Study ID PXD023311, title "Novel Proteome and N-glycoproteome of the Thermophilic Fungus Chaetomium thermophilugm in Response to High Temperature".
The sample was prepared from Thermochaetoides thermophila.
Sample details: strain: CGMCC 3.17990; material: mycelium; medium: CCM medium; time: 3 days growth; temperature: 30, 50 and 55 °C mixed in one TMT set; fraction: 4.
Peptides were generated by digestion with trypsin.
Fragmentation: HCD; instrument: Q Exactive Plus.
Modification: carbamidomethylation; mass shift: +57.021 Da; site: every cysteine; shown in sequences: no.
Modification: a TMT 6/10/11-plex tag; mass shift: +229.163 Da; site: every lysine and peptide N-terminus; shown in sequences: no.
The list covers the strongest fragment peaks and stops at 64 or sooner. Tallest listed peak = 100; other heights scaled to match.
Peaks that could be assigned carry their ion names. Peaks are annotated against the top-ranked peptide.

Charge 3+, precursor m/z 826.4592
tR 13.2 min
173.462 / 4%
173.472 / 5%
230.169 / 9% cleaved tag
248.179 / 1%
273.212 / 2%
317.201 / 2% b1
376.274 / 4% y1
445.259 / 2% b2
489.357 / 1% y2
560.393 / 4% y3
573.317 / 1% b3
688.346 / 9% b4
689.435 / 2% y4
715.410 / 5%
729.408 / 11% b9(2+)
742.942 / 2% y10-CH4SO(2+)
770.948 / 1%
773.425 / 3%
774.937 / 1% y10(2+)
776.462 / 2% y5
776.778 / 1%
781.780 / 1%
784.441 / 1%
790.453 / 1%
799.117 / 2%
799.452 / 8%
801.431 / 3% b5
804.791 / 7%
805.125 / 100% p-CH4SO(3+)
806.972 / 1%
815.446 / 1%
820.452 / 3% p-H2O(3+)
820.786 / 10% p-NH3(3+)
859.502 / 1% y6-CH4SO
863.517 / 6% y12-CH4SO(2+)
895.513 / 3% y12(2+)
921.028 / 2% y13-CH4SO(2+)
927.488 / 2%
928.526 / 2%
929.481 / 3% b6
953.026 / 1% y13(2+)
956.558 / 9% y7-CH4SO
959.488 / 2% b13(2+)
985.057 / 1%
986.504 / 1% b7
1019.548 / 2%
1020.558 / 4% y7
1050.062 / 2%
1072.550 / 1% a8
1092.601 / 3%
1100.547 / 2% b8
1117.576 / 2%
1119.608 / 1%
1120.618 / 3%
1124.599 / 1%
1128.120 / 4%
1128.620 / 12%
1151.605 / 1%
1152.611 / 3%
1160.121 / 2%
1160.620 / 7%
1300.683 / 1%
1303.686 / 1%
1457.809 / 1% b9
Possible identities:
1) SQQDIQGNKPM(+15.99)SEALK - firm, 99%
Modified residues: oxidation on M11 | Formula: C97[13C]12H184N25[15N]3O34S | Monoisotopic mass: 2476.3564 Da | Mass error: -0.3 ppm | Matched intensity: 68% | Bond coverage: 14 of 15 | Organism: Chaetomium thermophilum | Neutral mass: 2476.356 Da | Order taken from the database: P10-M11